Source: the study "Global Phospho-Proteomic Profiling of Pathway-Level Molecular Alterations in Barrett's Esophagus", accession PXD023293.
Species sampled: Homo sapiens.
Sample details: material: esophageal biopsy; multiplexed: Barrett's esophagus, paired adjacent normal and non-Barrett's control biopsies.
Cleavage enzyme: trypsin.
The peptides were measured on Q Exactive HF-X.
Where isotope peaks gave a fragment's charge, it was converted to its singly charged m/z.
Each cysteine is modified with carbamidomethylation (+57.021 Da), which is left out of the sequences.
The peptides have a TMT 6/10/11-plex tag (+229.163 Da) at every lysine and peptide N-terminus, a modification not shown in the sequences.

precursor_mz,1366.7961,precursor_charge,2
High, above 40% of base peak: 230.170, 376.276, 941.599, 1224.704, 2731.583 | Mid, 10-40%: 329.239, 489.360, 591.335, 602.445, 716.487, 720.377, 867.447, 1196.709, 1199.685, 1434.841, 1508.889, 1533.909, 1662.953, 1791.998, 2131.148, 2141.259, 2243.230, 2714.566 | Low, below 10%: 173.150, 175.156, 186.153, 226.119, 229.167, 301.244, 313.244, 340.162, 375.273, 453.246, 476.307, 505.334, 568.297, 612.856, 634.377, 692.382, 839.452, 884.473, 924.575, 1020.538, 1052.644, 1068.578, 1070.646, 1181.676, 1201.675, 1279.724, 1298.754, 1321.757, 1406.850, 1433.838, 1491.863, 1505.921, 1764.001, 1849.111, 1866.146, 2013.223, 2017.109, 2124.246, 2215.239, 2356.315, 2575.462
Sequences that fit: {"VFDEFKPLVEEPQNLIK": 0.99}
Mods: only the fixed ones
Molecular formula: C120[13C]12H209N24[15N]3O34
Precursor mass error: +0.3 ppm
Explained intensity: 76%
Protein match: Albumin (ALB, P02768)
Location: 397-413
Measured neutral mass: 2731.578 Da
Residues the ladder does not order: P12-Q13
Fragment annotation:
ion	m/z
cleaved tag	230.170
y1	376.276
y6	941.599
b6	1224.704
y11	1508.889
b3	591.335
b11	1791.998
b14	2131.148
y2	489.360
a6	1196.709
b4	720.377
b1	329.239
b9	1533.909
b10	1662.953
y3	602.445
y4	716.487
b5	867.447
b8	1434.841
y8	1199.685
y12	1866.146
a1	301.244
y13	2013.223
y7	1070.646
b2	476.307
b13	2017.109
PQN internal	340.162
a5	839.452
y9	1298.754
PQNL internal	453.246
EFK internal	634.377
a11	1764.001
a4	692.382
a8	1406.850
y14-H2O	2124.246
y11-NH3	1491.863
PQ internal	226.119
y6-NH3	924.575
a9	1505.921
y12-NH3	1849.111
PLVEE internal	568.297
b7	1321.757
FK internal	505.334
y8-H2O	1181.676